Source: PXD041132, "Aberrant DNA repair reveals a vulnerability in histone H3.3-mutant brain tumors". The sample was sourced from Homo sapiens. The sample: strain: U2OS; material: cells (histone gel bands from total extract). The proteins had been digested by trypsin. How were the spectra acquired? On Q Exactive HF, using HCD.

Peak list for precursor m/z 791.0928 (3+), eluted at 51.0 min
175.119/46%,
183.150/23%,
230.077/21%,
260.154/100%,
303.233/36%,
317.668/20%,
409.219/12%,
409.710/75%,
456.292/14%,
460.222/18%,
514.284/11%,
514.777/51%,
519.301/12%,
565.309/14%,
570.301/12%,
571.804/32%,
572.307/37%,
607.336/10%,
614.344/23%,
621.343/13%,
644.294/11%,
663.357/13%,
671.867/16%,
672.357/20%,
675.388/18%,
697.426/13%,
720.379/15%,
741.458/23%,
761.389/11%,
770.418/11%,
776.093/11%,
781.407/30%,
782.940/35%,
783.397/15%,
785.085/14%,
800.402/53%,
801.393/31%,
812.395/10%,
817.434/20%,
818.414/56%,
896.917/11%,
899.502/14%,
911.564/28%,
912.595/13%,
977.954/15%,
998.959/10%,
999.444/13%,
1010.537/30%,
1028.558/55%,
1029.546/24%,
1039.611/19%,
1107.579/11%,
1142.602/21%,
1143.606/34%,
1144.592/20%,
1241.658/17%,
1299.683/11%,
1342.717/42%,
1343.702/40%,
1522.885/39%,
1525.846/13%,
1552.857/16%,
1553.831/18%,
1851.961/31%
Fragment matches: no assignments
ID: not identified